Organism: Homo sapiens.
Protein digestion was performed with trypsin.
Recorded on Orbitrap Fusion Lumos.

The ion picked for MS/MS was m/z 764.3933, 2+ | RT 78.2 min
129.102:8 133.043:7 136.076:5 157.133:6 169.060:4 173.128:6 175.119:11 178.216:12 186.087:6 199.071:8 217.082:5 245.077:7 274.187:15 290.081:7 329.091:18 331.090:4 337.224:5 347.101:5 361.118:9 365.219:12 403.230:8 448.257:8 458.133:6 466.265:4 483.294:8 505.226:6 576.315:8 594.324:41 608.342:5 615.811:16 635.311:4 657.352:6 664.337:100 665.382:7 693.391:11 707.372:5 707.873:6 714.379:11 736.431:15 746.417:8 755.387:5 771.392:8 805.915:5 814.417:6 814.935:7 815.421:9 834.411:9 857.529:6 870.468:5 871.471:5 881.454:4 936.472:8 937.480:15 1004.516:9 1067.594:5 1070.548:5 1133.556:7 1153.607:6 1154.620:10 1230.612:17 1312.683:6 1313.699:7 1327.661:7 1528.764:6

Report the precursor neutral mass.
1526.772 Da, obtained as 2 × (m/z − 1.00728).

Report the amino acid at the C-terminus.
R = arginine.

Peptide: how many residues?
It contains 14 residues.

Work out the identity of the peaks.
175.119 y1 +R, 635.311 y5, 834.411 y7 +AQ, 1004.516 y9 +GL, 1133.556 y10 +E, 1230.612 y11 +P, 615.811 y11(2+), 1327.661 y12 +P, 664.337 y12(2+), 173.128 a2, 755.387 prec-H2O(2+)

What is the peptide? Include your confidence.
SIPPEGLAQSELMR [99%]

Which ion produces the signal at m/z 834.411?
For m/z 834.411, the assignment is y7: the last 7 residues (AQSELMR), charge 1+.

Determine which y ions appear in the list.
y1, y5, y7, y9, y10, y11 and y12.